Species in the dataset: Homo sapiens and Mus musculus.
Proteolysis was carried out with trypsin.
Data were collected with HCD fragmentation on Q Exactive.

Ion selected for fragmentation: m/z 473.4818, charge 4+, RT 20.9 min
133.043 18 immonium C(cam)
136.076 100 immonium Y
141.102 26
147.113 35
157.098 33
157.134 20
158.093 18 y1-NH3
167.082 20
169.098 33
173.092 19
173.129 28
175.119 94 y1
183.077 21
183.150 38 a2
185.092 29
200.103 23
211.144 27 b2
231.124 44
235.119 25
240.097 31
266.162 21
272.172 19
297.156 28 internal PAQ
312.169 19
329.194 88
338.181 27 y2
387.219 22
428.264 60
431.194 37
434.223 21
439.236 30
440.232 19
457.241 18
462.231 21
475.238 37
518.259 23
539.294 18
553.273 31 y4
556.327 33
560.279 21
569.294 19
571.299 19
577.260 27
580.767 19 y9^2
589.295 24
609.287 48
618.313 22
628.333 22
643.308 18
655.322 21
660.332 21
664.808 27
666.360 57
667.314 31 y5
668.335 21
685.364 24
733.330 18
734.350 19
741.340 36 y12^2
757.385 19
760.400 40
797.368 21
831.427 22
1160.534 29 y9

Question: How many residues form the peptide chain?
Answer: A total of 16 residues.

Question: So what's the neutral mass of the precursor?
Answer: Evaluating 4 × (m/z − 1.00728) gives 1889.898 Da.

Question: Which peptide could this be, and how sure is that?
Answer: LPAQPSHPHC(+57.02)VNNTYR
ID confidence: 0.99
Also possible: none close